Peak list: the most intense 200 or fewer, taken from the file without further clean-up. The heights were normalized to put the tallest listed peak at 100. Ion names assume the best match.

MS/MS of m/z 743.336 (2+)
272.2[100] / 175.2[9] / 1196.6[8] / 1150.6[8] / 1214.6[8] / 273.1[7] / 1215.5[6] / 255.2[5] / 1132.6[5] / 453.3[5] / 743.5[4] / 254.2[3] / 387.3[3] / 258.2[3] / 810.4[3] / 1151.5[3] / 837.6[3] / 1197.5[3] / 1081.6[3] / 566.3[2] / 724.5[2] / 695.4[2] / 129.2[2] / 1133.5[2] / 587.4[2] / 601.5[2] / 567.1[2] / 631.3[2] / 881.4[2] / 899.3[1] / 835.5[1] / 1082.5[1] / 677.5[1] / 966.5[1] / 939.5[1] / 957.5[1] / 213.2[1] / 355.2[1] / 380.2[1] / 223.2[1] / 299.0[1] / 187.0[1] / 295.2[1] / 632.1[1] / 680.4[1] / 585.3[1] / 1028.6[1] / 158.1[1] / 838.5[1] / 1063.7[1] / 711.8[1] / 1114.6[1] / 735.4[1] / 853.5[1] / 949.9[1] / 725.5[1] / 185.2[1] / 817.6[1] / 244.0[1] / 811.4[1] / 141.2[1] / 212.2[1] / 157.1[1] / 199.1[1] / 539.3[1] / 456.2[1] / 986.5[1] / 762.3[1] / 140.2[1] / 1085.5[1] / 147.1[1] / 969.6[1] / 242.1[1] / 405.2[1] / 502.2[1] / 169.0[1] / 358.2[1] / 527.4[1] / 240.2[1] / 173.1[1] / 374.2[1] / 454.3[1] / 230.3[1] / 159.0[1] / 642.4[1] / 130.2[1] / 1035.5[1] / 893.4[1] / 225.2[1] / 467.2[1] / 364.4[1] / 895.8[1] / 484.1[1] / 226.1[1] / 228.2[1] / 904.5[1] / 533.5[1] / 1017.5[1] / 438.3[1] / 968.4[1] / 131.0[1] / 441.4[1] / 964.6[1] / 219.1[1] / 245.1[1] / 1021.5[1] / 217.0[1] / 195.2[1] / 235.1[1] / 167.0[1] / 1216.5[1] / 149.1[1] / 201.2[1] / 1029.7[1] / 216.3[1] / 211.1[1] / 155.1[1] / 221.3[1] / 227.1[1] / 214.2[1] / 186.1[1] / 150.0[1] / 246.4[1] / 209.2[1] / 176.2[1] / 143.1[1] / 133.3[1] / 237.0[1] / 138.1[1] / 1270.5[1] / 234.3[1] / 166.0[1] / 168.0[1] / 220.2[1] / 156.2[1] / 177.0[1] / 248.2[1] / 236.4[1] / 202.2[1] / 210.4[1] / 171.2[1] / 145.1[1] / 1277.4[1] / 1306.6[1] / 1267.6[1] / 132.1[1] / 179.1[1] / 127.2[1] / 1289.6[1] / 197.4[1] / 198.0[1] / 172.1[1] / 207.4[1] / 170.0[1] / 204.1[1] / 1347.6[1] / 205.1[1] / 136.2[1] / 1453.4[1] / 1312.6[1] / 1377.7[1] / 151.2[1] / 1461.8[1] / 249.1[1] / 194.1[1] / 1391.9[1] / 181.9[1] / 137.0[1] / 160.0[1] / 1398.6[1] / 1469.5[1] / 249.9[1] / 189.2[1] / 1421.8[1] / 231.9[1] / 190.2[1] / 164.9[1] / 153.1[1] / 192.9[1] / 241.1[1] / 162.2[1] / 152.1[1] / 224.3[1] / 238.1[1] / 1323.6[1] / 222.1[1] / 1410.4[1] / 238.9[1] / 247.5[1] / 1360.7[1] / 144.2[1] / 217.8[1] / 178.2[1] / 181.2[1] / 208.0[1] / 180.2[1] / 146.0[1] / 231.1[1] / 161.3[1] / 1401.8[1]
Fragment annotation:
175.2  y1+
272.2  y2+
724.5  y6+
837.6  y7+
258.2  b3+
1214.6  b11+
254.2  y2-H2O+
255.2  y2-NH3+
1196.6  b11-H2O+
725.5  y6+ 13C
838.5  y7+ 13C
1197.5  b11-H2O+ 13C
1215.5  b11+ 13C
First choice: EGAM(+15.99)DELHSLDPR
Match probability: 0.99
Not ruled out: -
PTMs: oxidation on M4; Matched intensity: 52%; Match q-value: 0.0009; From protein: Serine/threonine-protein kinase tousled-like 1 (TLK1, Q9UKI8); Residues: 46-58; Protein's organism: Homo sapiens; Measured neutral mass: 1484.657 Da; Order not shown by the fragments: E1-A3, M4-E6, H8-D11

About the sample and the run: The sample originates from Homo sapiens. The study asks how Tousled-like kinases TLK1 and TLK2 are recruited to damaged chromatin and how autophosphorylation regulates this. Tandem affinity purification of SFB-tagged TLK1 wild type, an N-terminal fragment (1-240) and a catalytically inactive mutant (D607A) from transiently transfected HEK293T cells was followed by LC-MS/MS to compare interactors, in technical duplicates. Sample conditions: strain: HEK293T; material: cells; treatment: tandem affinity purification with SFB-TLK1 bait; extract: streptavidin and S-protein affinity purified complexes. Peptides were generated by digestion with trypsin. Acquired on Orbitrap Fusion Lumos. The fragment scans are low resolution (about ±0.5 m/z).